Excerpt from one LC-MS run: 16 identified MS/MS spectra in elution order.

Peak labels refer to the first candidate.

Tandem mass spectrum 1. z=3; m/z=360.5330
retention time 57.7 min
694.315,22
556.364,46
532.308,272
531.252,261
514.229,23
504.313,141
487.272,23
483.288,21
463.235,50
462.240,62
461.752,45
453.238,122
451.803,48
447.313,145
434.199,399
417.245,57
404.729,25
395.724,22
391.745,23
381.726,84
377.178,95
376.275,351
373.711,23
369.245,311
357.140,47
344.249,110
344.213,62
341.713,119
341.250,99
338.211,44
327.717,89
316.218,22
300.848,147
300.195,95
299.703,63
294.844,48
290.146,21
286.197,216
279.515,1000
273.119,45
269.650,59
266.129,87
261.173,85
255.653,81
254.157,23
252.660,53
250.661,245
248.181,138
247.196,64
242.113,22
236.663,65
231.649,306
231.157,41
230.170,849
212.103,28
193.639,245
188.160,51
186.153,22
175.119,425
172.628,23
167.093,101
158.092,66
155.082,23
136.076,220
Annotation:
- y1, 175.119
- y2, 290.146
- y3, 377.178
- y4, 434.199
- y5, 531.252
- y5^2, 266.129
- y6, 694.315
- b1^2, 193.639
- b5^2, 395.724
- b6^2, 453.238
- y1-NH3, 158.092
- y2-NH3, 273.119
- y5-NH3, 514.229
- b2-NH3, 532.308
- internal PGS, 242.113
- internal PGSD, 357.140
- immonium Y, 136.076
- whole tag, 230.170
Interpretation: [+229.1629]-RYPGSDR [99%]
From protein: WD repeat- and FYVE domain-containing protein 4 (WDFY4, Q6ZS81)
Protein's organism: Homo sapiens

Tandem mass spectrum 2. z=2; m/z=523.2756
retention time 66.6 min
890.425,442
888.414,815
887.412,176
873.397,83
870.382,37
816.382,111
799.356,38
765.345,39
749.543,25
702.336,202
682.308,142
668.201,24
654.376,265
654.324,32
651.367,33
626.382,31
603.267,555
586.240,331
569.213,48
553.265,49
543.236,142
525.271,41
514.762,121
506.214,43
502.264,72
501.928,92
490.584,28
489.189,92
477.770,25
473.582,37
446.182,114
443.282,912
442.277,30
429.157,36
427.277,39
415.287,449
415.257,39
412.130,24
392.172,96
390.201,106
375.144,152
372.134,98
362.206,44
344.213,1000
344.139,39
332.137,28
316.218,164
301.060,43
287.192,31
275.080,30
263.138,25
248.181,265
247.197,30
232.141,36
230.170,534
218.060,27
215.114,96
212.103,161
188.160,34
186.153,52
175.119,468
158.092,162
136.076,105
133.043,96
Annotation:
- y1, 175.119
- y2, 232.141
- y3, 392.172
- y4, 506.214
- y5, 603.267
- y6, 702.336
- b1, 344.213
- b2, 443.282
- b4, 654.376
- y1-NH3, 158.092
- y2-NH3, 215.114
- y3-NH3, 375.144
- y4-NH3, 489.189
- y5-NH3, 586.240
- a1, 316.218
- a2, 415.287
- a4, 626.382
- p-NH3^2, 514.762
- internal PN, 212.103
- internal C[+57.0215]G, 218.060
- internal NC[+57.0215], 275.080
- internal PNC[+57.0215], 372.134
- internal PNC[+57.0215]G, 429.157
- immonium C(cam), 133.043
- whole tag, 230.170
Interpretation: [+229.1629]-NVPNC[+57.0215]GR [99%]
From protein: Fibulin-1 (FBLN1, P23142)
Protein's organism: Homo sapiens

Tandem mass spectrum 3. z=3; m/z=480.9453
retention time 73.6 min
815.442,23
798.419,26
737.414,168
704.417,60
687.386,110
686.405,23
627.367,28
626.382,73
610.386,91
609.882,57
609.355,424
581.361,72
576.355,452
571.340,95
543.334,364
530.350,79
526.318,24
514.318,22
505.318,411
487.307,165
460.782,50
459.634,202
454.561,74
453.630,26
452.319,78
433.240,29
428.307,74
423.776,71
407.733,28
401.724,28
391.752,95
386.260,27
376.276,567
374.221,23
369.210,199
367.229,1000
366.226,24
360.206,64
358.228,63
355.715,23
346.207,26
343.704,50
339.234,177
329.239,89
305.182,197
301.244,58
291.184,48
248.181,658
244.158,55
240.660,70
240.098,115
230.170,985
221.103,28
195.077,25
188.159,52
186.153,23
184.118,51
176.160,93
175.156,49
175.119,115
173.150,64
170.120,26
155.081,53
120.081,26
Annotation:
- y1, 376.276
- y2, 505.318
- y3, 576.355
- y4, 704.417
- b1, 367.229
- b1^2, 184.118
- b2^2, 240.660
- b3, 609.355
- b3^2, 305.182
- b4, 737.414
- b4^2, 369.210
- b5^2, 433.240
- y2-H2O, 487.307
- y2-H2O^2, 244.158
- y4-H2O, 686.405
- y4-NH3, 687.386
- y4-H2O^2, 343.704
- y5-NH3, 815.442
- y5-H2O^2, 407.733
- b4-H2O^2, 360.206
- a1, 339.234
- a2, 452.319
- a3, 581.361
- whole tag, 230.170
Interpretation: [+229.1629]-HLEQQAEK[+229.1629] [99%]
From protein: GRB10-interacting GYF protein 2 (GIGYF2, Q6Y7W6)
Protein's organism: Homo sapiens

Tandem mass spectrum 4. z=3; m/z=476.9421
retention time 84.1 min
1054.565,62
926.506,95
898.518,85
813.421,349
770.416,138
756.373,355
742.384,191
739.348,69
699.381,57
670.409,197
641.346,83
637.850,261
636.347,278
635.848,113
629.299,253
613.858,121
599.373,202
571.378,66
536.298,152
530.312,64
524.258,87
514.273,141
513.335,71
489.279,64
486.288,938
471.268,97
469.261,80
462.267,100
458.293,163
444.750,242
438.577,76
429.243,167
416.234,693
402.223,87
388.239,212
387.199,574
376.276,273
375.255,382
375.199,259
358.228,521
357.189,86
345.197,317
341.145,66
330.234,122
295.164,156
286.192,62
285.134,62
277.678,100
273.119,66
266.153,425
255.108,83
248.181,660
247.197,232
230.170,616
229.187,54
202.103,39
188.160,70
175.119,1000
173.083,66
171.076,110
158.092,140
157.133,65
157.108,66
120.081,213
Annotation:
- y1, 175.119
- y3, 375.199
- y4^2, 266.153
- y9^2, 536.298
- b1, 358.228
- b2, 486.288
- b3, 599.373
- b4, 670.409
- b6, 898.518
- y1-H2O, 157.108
- y1-NH3, 158.092
- y3-H2O, 357.189
- y4-NH3, 514.273
- y5-NH3, 629.299
- y6-NH3, 742.384
- y7-NH3, 813.421
- y8-NH3, 926.506
- y9-NH3, 1054.565
- b2-NH3, 469.261
- a1, 330.234
- a2, 458.293
- a3, 571.378
- p-NH3^3, 471.268
- whole tag, 230.170
Interpretation: [+229.1629]-QQIALDRAER [99%]
From protein: UBX domain-containing protein 4 (UBXN4, Q92575)
Protein's organism: Homo sapiens
Probable second peptide in the scan: [+229.1629]-DAPQDFHPDR/3 at m/z 476.24, with y3 387.199, b2 416.234, y4 524.258, b4 641.346, b5 756.373

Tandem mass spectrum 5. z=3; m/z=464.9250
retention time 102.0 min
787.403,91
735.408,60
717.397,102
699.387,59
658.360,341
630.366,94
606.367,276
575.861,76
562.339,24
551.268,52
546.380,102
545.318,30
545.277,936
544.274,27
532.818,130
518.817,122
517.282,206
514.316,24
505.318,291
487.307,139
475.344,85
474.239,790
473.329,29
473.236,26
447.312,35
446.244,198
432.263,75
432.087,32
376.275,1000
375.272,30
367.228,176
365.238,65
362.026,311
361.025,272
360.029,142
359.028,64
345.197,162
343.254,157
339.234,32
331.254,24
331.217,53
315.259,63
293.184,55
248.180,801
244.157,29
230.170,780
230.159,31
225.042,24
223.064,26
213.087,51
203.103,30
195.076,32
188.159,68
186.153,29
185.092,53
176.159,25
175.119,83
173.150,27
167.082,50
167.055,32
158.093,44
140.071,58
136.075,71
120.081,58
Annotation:
- y1, 376.275
- y2, 505.318
- y3, 606.367
- y4, 735.408
- b1, 345.197
- b2, 474.239
- b3, 545.277
- b4, 658.360
- b5, 787.403
- y2-H2O, 487.307
- y2-H2O^2, 244.157
- y4-H2O, 717.397
- a2, 446.244
- a3, 517.282
- a4, 630.366
- whole tag, 230.170
Interpretation: [+229.1629]-DEALETEK[+229.1629] [99%]
From protein: Beta-centractin (ACTR1B, P42025)
Protein's organism: Homo sapiens

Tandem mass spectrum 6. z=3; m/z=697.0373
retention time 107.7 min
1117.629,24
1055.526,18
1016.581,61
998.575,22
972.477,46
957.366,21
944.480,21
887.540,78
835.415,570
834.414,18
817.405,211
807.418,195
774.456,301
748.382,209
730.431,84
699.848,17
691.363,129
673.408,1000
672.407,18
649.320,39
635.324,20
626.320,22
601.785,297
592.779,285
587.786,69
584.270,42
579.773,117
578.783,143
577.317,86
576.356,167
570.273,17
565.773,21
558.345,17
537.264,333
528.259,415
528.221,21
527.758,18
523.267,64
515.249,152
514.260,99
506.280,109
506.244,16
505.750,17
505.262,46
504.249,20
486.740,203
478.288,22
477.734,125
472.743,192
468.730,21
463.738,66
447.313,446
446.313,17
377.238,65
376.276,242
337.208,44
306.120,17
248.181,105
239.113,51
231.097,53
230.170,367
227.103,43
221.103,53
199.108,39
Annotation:
- y1, 376.276
- y2, 447.313
- y3, 576.356
- y4, 673.408
- y4^2, 337.208
- y5, 774.456
- y6, 887.540
- y7, 1016.581
- y8, 1117.629
- b1, 377.238
- b2, 506.280
- b3, 577.317
- b4, 691.363
- b5, 748.382
- b6, 835.415
- b7, 972.477
- b7^2, 486.740
- b8^2, 537.264
- b9^2, 601.785
- y3-H2O, 558.345
- y7-H2O, 998.575
- b6-H2O, 817.405
- b7-H2O^2, 477.734
- b8-H2O^2, 528.259
- b9-H2O^2, 592.779
- b10-H2O^2, 649.320
- b11-H2O^2, 699.848
- a2, 478.288
- a6, 807.418
- a7, 944.480
- internal TP, 199.108
- internal HT-H2O, 221.103
- internal PE, 227.103
- internal TE, 231.097
- internal HT, 239.113
- whole tag, 230.170
Interpretation: [+229.1629]-FEANGSHTEITPEAK[+229.1629] [99%]
From protein: Ankyrin-3 (ANK3, Q12955)
Protein's organism: Homo sapiens

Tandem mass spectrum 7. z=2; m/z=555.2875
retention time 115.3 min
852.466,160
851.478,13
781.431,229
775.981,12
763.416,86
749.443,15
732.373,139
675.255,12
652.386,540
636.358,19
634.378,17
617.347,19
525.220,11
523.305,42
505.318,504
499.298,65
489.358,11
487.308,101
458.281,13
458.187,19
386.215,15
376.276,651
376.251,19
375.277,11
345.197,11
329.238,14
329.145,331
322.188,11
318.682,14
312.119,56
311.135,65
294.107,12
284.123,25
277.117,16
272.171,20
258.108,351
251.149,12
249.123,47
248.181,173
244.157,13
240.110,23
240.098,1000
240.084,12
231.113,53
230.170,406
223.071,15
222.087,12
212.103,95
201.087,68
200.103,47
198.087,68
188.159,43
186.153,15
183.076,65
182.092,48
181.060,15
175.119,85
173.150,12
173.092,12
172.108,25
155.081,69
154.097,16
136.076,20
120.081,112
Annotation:
- y1, 376.276
- y2, 505.318
- y3, 652.386
- y4, 781.431
- y5, 852.466
- b2, 258.108
- b3, 329.145
- b4, 458.187
- y2-H2O, 487.308
- y3-H2O, 634.378
- y4-H2O, 763.416
- b2-H2O, 240.098
- b3-H2O, 311.135
- b3-NH3, 312.119
- internal QA-CO, 172.108
- internal AE-CO, 173.092
- internal AE-H2O, 183.076
- internal QA, 200.103
- internal AE, 201.087
- internal EF-CO, 249.123
- internal EF, 277.117
- immonium F, 120.081
- whole tag, 230.170
Interpretation: [+42.0106]-SQAEFEK[+229.1629] [99%]
From protein: Acyl-CoA-binding protein (DBI, P07108)
Protein's organism: Homo sapiens

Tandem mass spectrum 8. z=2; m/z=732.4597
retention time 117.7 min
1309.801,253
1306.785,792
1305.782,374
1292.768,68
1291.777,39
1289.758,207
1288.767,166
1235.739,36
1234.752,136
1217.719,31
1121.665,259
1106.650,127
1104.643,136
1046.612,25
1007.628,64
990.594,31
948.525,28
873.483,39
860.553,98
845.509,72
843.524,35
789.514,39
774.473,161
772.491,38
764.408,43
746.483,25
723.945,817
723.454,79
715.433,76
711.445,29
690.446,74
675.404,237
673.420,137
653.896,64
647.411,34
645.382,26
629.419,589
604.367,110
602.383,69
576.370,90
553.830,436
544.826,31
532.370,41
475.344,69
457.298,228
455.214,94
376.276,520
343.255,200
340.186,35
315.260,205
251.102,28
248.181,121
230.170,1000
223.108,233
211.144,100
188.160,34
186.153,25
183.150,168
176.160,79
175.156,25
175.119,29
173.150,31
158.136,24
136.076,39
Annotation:
- y1, 376.276
- y4, 690.446
- y5, 789.514
- y6, 860.553
- y7, 1007.628
- y8, 1121.665
- b1, 343.255
- b2, 457.298
- b3, 604.367
- b4, 675.404
- b5, 774.473
- b6, 845.509
- b8^2, 544.826
- y3-NH3, 602.383
- y4-NH3, 673.420
- y5-NH3, 772.491
- y6-NH3, 843.524
- y7-NH3, 990.594
- y8-NH3, 1104.643
- a1, 315.260
- a3, 576.370
- a4, 647.411
- a5, 746.483
- p-H2O^2, 723.454
- p-NH3^2, 723.945
- whole tag, 230.170
Interpretation: [+229.1629]-LNFAVASRK[+229.1629] [99%]
From protein: Protein disulfide-isomerase A3 (PDIA3, P30101)
Protein's organism: Homo sapiens

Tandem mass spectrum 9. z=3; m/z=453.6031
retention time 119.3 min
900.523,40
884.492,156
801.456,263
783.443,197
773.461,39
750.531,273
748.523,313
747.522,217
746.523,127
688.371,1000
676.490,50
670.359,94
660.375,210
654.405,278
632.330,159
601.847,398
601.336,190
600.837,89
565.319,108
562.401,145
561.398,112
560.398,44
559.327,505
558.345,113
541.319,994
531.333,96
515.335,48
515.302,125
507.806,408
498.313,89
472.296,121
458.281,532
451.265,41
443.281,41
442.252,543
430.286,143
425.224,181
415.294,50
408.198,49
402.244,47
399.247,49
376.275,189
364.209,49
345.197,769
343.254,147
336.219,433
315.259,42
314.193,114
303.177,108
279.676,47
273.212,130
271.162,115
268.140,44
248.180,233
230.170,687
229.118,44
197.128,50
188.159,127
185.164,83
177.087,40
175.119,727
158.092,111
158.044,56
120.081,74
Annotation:
- y1, 175.119
- y4, 558.345
- y4^2, 279.676
- y5^2, 336.219
- y7^2, 451.265
- y8^2, 507.806
- b1, 345.197
- b2, 458.281
- b3, 559.327
- b4, 688.371
- b5, 801.456
- b6, 900.523
- y1-NH3, 158.092
- y2-NH3, 314.193
- y3-NH3, 442.252
- y4-NH3^2, 271.162
- y5-NH3, 654.405
- y7-NH3, 884.492
- b3-H2O, 541.319
- b4-H2O, 670.359
- b5-H2O, 783.443
- a2, 430.286
- a3, 531.333
- a4, 660.375
- a5, 773.461
- whole tag, 230.170
Interpretation: [+229.1629]-DLTELVQRR [99%]
From protein: Alpha-(1,6)-fucosyltransferase (FUT8, Q9BYC5)
Protein's organism: Homo sapiens

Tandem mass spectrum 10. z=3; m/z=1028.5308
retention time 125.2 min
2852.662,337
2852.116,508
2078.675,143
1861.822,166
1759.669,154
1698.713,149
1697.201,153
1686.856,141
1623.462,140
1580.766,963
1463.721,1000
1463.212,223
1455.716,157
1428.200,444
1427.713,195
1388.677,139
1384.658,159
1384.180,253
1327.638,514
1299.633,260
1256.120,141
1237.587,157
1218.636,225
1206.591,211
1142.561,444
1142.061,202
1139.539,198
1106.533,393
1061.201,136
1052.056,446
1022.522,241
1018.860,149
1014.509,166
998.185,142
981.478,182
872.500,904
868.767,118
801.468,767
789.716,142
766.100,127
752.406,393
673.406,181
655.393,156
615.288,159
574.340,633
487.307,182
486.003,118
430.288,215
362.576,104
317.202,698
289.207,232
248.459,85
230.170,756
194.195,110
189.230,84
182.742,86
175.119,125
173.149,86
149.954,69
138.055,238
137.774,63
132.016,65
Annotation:
- y1, 175.119
- y11, 981.478
- y13, 1139.539
- y16, 1384.658
- y18, 1580.766
- y22^2, 1014.509
- y24^2, 1106.533
- y25^2, 1142.061
- y29^2, 1327.638
- y30^2, 1384.180
- b1, 317.202
- b2, 430.288
- b3, 487.307
- b4, 574.340
- b5, 673.406
- b6, 801.468
- b7, 872.500
- b13^2, 752.406
- b20^2, 1052.056
- b23^2, 1218.636
- b5-H2O, 655.393
- a1, 289.207
- p-H2O^3, 1022.522
- whole tag, 230.170
- y25^2 M+1, 1142.561
Interpretation: [+229.1629]-SLGSVQAPSYGARPVSSAASVYAGAGGSGSR [90%]
From protein: Keratin, type I cytoskeletal 18 (KRT18, P05783)
Protein's organism: Homo sapiens

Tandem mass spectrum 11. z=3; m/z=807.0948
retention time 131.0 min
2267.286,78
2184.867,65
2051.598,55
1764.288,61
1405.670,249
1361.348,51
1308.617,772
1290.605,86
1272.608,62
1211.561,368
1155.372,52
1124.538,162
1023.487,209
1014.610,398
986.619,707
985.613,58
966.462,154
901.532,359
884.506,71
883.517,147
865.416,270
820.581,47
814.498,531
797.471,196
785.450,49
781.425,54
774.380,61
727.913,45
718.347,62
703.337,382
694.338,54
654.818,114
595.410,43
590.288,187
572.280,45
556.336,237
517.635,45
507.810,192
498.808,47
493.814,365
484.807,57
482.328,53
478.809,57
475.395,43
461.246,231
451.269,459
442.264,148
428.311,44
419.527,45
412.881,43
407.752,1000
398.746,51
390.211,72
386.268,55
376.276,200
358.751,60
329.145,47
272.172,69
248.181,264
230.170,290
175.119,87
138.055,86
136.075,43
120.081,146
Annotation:
- y1, 175.119
- y3, 390.211
- y4, 461.246
- y5, 590.288
- y6, 718.347
- y7, 865.416
- y8, 966.462
- y9, 1023.487
- y10, 1124.538
- y11, 1211.561
- y12, 1308.617
- y12^2, 654.818
- y13, 1405.670
- y13^2, 703.337
- b1, 386.268
- b5, 814.498
- b5^2, 407.752
- b6, 901.532
- b6^2, 451.269
- b7, 1014.610
- b7^2, 507.810
- b8^2, 556.336
- y5-H2O, 572.280
- y12-H2O, 1290.605
- y13-H2O^2, 694.338
- b2-NH3, 482.328
- b3-NH3, 595.410
- b5-NH3, 797.471
- b5-H2O^2, 398.746
- b6-H2O, 883.517
- b6-NH3, 884.506
- b6-H2O^2, 442.264
- b7-H2O^2, 498.808
- a7, 986.619
- internal QEA, 329.145
- immonium F, 120.081
- whole tag, 230.170
Interpretation: [+229.1629]-RLLSDSLPPSTGTFQEAQSR [99%]
From protein: Talin-1 (TLN1, Q9Y490)
Protein's organism: Homo sapiens

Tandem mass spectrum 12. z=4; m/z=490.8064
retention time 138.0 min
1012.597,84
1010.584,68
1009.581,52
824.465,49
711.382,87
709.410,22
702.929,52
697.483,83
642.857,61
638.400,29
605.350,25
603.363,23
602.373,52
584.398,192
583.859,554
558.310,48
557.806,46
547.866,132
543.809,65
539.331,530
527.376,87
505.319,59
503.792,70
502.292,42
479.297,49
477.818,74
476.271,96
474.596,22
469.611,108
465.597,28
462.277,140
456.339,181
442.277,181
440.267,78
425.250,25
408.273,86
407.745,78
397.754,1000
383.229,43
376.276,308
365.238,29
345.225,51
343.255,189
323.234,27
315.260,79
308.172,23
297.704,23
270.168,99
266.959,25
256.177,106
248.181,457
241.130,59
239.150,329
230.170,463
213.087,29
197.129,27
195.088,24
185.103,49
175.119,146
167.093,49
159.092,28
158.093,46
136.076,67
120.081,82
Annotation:
- y1, 175.119
- y3, 345.225
- y4, 442.277
- y5, 539.331
- y5^2, 270.168
- y7^2, 397.754
- y9^2, 503.792
- y14^3, 502.292
- b1, 343.255
- b2, 456.339
- b3, 527.376
- b4, 584.398
- b5, 697.483
- b7^2, 477.818
- b9^2, 583.859
- y1-NH3, 158.093
- y4-NH3, 425.250
- b11-NH3^2, 702.929
- a1, 315.260
- internal PD, 213.087
- internal VR, 256.177
- whole tag, 230.170
Interpretation: [+229.1629]-LLAGLTRPDVRPPLGR [99%]
From protein: Selenide, water dikinase 2 (SEPHS2, Q99611)
Protein's organism: Homo sapiens

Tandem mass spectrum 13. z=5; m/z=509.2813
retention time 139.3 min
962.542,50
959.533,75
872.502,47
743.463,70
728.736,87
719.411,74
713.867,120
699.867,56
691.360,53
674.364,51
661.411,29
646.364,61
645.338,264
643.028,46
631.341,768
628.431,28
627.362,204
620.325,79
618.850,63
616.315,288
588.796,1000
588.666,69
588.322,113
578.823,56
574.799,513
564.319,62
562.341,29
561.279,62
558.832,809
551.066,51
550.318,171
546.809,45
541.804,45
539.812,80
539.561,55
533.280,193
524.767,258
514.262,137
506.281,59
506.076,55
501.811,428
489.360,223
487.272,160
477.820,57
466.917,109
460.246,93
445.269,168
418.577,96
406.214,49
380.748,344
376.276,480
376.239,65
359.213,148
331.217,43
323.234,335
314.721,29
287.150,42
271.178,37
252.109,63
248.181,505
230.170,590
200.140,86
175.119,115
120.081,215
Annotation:
- y1, 376.276
- y2, 489.360
- y3^2, 323.234
- y4^2, 380.748
- y5^2, 445.269
- y6^2, 501.811
- y7^2, 558.832
- y8^2, 627.362
- y8^3, 418.577
- y13^3, 643.028
- y15^3, 728.736
- b1, 359.213
- b2, 487.272
- b3, 616.315
- b5^2, 460.246
- b6^2, 524.767
- b7^2, 588.796
- b8^2, 645.338
- b9^2, 713.867
- b10^3, 514.262
- y3-NH3, 628.431
- y3-NH3^2, 314.721
- y4-NH3, 743.463
- y5-NH3, 872.502
- y7-NH3^2, 550.318
- y8-NH3^2, 618.850
- a1, 331.217
- a3, 588.322
- internal HN, 252.109
- internal QEFR, 561.279
- immonium F, 120.081
- whole tag, 230.170
Interpretation: [+229.1629]-EQEFREQIHNLEDRLK[+229.1629] [99%]
From protein: Golgin subfamily A member 4 (GOLGA4, Q13439)
Protein's organism: Homo sapiens

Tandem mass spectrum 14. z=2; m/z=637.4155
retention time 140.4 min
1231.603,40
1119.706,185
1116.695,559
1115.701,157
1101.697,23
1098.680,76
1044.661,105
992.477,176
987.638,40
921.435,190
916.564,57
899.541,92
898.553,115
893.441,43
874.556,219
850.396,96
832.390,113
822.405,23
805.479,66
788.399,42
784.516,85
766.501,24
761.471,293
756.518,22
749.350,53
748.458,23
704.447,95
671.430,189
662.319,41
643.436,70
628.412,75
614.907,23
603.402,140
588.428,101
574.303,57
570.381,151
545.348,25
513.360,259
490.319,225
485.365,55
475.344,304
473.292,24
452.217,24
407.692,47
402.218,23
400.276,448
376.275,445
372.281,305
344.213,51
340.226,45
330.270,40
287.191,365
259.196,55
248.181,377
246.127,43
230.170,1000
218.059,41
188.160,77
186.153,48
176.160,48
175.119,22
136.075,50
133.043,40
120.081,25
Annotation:
- y1, 376.275
- y2, 490.319
- y3, 603.402
- y4, 704.447
- y5, 761.471
- y6, 874.556
- y7, 987.638
- b1, 287.191
- b2, 400.276
- b3, 513.360
- b4, 570.381
- b5, 671.430
- b6, 784.516
- b7, 898.553
- y2-NH3, 473.292
- y4-NH3^2, 344.213
- b6-H2O, 766.501
- a1, 259.196
- a2, 372.281
- a3, 485.365
- a5, 643.436
- a6, 756.518
- p-H2O^2, 628.412
- whole tag, 230.170
Interpretation: [+229.1629]-GILGTLNK[+229.1629] [99%]
From protein: Shootin-1 (SHTN1, A0MZ66)
Protein's organism: Homo sapiens

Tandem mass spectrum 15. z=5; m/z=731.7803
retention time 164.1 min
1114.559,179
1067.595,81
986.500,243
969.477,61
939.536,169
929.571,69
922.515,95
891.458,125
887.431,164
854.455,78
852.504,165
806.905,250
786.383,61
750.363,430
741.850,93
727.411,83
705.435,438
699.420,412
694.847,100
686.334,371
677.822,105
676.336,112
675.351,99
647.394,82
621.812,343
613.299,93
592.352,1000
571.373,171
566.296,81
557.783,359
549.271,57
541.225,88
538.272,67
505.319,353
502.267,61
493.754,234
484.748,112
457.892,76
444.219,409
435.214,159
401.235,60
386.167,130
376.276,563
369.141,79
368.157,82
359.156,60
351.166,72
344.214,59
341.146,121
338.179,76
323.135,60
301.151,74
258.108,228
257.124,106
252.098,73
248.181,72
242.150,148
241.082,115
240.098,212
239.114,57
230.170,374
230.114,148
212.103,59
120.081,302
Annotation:
- y1, 376.276
- y2, 505.319
- y3, 592.352
- y4, 705.435
- y5, 852.504
- y6, 939.536
- y7, 1067.595
- y4-H2O^2, 344.214
- y6-NH3, 922.515
- b5-CH4SO, 786.383
- b6-CH4SO, 887.431
- b7-CH4SO, 986.500
- b8-CH4SO, 1114.559
- internal TQA, 301.151
- internal QET-H2O, 341.146
- internal QET, 359.156
- internal QQE-H2O, 368.157
- internal QQE, 386.167
- immonium F, 120.081
- whole tag, 230.170
Interpretation: [+229.1629]-SEEM[+15.9949]QTVQQEQLLQETQALQQSFLSEK[+229.1629] [90%]
From protein: Plectin (PLEC, Q15149)
Protein's organism: Homo sapiens

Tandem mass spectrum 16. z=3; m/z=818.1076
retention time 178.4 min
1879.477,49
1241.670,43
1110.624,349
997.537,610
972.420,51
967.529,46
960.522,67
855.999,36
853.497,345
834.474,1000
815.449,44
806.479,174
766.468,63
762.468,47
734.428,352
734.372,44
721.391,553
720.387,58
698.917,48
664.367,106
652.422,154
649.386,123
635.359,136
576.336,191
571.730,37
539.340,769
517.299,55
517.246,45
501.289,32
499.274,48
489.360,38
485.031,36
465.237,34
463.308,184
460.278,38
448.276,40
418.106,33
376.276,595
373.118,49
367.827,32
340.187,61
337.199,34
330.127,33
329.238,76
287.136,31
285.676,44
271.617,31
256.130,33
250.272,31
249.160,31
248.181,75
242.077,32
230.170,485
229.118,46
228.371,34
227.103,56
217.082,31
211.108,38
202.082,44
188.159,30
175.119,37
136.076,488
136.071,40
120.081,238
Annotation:
- y1, 376.276
- y2, 539.340
- y3, 652.422
- y4, 766.468
- y5, 853.497
- b1, 329.238
- b2, 460.278
- b3, 517.299
- b4, 664.367
- b5, 721.391
- b6, 834.474
- b7, 997.537
- b8, 1110.624
- b9, 1241.670
- a6, 806.479
- internal SN, 202.082
- immonium F, 120.081
- immonium Y, 136.076
- whole tag, 230.170
Interpretation: [+229.1629]-VMGFGLYLMDGSVSNIYK[+229.1629] [99%]
From protein: Cytoplasmic FMR1-interacting protein 1 (CYFIP1, Q7L576)
Protein's organism: Homo sapiens

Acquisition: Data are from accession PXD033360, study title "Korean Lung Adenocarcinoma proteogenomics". The sample was obtained from Homo sapiens. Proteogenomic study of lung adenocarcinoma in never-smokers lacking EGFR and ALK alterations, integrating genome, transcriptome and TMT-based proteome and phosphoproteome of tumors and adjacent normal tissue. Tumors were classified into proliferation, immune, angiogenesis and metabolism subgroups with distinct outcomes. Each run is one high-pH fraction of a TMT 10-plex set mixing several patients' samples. Conditions of this sample: material: lung tissue; clinical group: never-smoker lung adenocarcinoma without EGFR or ALK alteration; extract: tryptic peptides, high-pH reversed-phase fraction, global proteome; fraction: 4. For digestion, trypsin was used. Instrument: Q Exactive; fragmentation: HCD.